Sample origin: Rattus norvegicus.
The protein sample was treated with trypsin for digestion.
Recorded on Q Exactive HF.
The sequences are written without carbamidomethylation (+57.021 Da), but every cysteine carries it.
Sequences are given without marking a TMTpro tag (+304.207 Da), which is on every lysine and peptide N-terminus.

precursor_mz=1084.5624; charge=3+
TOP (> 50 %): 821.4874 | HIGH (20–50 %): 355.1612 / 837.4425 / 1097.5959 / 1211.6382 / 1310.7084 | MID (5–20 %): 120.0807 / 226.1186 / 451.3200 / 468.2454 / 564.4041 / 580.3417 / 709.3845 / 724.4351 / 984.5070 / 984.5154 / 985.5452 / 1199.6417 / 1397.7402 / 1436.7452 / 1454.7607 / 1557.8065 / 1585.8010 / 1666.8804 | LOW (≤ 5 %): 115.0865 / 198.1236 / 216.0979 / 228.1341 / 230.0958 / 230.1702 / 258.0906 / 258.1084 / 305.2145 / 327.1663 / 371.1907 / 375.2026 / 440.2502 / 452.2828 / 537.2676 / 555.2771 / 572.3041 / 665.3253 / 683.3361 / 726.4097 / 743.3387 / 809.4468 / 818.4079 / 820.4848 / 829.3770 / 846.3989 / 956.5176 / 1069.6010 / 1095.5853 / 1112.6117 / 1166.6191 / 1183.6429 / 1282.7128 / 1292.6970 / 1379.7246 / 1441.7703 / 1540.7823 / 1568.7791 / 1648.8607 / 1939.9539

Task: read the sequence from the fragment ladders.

With m/z 1084.5624 and charge 3+, the precursor has a neutral mass of 3250.665 Da.

y ladder, starting at 19.018 for water plus a proton, read from the C-terminus:
y1 451.3200: +432.3022 = K(+304.21)
y2 564.4041: +113.0841 = L/I
y3 724.4351: +160.0310 = C(+57.02)
y4 821.4874: +97.0523 = P
y6 1112.6117: +291.1243 = a mass that would fit Q + Y
y7 1199.6417: +87.0300 = S
y9 1441.7703: +242.1286 = a mass that would fit E + L/I
y11 1666.8804: +225.1101 = a mass that would fit P + Q
Beyond the last y ion, up to the whole peptide (MH+): 1584.79 = residues not identified by this step

b ions: N-terminus first, starting mass one proton (1.007):
b1 452.2828: +451.2755 = F with the terminal +304.21
b2 580.3417: +128.0589 = Q
b3 709.3845: +129.0428 = E
b4 837.4425: +128.0580 = Q
b5 984.5070: +147.0645 = F
b6 1097.5959: +113.0889 = L/I
b7 1211.6382: +114.0423 = N
b8 1310.7084: +99.0702 = V
b9 1397.7402: +87.0318 = S
b10 1454.7607: +57.0205 = G
b11 1585.8010: +131.0403 = M
b ion 1939.9539: +354.1529 = residues not identified by this step

The complement of y 1441.7703 lies 129.04 from b 1939.9539: E
The complement of y 1199.6417 lies 113.08 from b 1939.9539: L/I

Sequence with mass gaps: FQEQFLNVSGM<gap 225.1101>ELS<gap 291.1243>PCLK. L = Leu or Ile.

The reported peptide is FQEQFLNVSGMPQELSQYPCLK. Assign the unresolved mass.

PQ weighs 225.111, for the gap of 225.1101.
QY weighs 291.122, for the gap of 291.1243.
Its calculated mass is 3250.665 Da, and the precursor gives 3250.665.

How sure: 0.99
Labelled peaks: y1 = 451.3200, y2 = 564.4041, y3 = 724.4351, y4 = 821.4874, y6 = 1112.6117, y7 = 1199.6417, y9 = 1441.7703, y11 = 1666.8804, b1 = 452.2828, b2 = 580.3417, b3 = 709.3845, b4 = 837.4425, b5 = 984.5070, b6 = 1097.5959, b7 = 1211.6382, b8 = 1310.7084, b9 = 1397.7402, b10 = 1454.7607, b11 = 1585.8010, b14 = 1939.9539, y6-NH3 = 1095.5853, y11-H2O = 1648.8607, b8-H2O = 1292.6970, b9-H2O = 1379.7246, b10-H2O = 1436.7452, b11-NH3 = 1568.7791, a4 = 809.4468, a5 = 956.5176, a6 = 1069.6010, a7 = 1183.6429, a8 = 1282.7128, a11 = 1557.8065, internal-PQ-CO = 198.1236, internal-SQ = 216.0979, internal-PQ = 226.1186, internal-LN = 228.1341, internal-PC-CO = 230.0958, internal-PC = 258.0906, internal-QE = 258.1084, internal-PQE = 355.1612, internal-QEL = 371.1907, internal-FLN = 375.2026, internal-PQEL = 468.2454, internal-PQELS = 555.2771, internal-PQELSQ = 683.3361, immonium F = 120.0807, whole tag = 305.2145